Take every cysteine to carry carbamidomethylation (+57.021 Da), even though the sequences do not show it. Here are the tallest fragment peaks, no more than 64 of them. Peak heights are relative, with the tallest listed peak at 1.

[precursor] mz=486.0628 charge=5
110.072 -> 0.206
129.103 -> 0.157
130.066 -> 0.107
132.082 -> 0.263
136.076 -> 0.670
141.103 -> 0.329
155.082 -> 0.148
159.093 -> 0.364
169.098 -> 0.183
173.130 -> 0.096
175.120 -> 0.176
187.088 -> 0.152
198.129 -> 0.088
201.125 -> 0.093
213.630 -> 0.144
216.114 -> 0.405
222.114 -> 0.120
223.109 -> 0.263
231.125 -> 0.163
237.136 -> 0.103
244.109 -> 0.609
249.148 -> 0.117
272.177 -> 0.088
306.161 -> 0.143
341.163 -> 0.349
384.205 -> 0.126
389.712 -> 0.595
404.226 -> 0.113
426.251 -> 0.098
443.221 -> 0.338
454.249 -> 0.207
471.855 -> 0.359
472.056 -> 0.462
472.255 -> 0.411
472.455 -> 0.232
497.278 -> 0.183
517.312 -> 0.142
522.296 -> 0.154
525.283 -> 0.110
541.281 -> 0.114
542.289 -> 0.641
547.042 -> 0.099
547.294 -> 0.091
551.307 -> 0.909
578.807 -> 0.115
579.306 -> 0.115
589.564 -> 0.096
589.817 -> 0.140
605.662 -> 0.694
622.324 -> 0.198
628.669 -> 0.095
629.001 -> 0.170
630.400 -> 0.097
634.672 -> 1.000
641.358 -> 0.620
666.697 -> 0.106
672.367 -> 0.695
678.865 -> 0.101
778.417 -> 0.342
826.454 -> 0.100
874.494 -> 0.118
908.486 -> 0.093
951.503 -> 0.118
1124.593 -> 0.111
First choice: APGWLSYSLRFGGQKHVVHMR
Assignment confidence: 0.99
Modifications: none
Molecular formula: C111H168N34O26S
Calculated monoisotopic mass: 2425.2590 Da
Error: +7.7 ppm
Matched intensity: 76%
Organism: Homo sapiens
Precursor neutral mass: 2425.278 Da
Annotation: y1 +R (175.120) | y2 +M (306.161) | y3 +H (443.221) | y3^2 (222.114) | y4 +V (542.289) | y5 +V (641.358) | y6 +H (778.417) | y6^2 (389.712) | y13^3 (522.296) | y14^2 +S (826.454) | y14^3 (551.307) | y15^3 +Y (605.662) | y16^2 +S (951.503) | y16^3 (634.672) | y17^3 +L (672.367) | y20^5 +PGW (471.855) | b2 +AP (169.098) | b5 +GWL (525.283) | b17^3 (629.001) | a2 (141.103) | internal PG (155.082) | internal LS-CO (173.130) | internal LS (201.125) | internal GW-CO (216.114) | internal HV (237.136) | internal GW (244.109) | internal PGW (341.163) | internal PGWL (454.249) | internal PGWLS (541.281) | imm H (110.072) | imm Y (136.076) | imm W (159.093) | y20^5 M+1 (472.056) | y20^5 M+2 (472.255) | y20^5 M+3 (472.455)

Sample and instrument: Organism of origin: Homo sapiens. Enzyme used for proteolysis: trypsin. These are HCD spectra.